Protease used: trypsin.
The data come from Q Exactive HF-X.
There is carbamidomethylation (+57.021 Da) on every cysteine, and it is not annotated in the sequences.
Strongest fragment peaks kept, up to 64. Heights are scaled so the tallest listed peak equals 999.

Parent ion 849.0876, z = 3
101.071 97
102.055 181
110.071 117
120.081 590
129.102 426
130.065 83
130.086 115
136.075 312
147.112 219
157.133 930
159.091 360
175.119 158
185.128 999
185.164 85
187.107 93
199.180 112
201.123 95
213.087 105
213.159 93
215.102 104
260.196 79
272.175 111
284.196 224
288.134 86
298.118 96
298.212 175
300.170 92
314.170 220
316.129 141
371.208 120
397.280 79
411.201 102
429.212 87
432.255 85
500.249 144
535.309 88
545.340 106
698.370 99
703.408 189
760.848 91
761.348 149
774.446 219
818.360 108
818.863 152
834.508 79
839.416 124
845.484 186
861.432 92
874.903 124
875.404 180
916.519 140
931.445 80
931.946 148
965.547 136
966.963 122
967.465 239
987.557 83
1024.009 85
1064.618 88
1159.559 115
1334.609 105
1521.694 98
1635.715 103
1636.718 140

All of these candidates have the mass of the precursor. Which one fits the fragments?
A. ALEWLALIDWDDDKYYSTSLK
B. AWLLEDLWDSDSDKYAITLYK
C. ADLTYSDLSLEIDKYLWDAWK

A, i.e. ALEWLALIDWDDDKYYSTSLK. Totals of matched b and y ions: 15 for A, 3 for B and 1 for C.

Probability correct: 99%
Matched peaks:
- immonium E, 102.055
- y1-H2O, 129.102
- y1-NH3, 130.086
- immonium Y, 136.075
- y1, 147.112
- a2, 157.133
- immonium W, 159.091
- b2, 185.128
- int SL, 201.123
- y2, 260.196
- int WL-CO, 272.175
- int EW-CO, 288.134
- int EW-H2O, 298.118
- int LAL, 298.212
- int WL, 300.170
- b3, 314.170
- int EW, 316.129
- int WLA, 371.208
- int LEW-H2O, 411.201
- int LEW, 429.212
- b4, 500.249
- y5, 535.309
- y6, 698.370
- y12++, 760.848
- y12++ isotope, 761.348
- y13++, 818.360
- y13++ isotope, 818.863
- y7, 861.432
- y14++, 874.903
- y14++ isotope, 875.404
- y15++, 931.445
- y15++ isotope, 931.946
- y16++, 966.963
- y16++ isotope, 967.465
- y11, 1334.609
- y13, 1635.715
- y13 isotope, 1636.718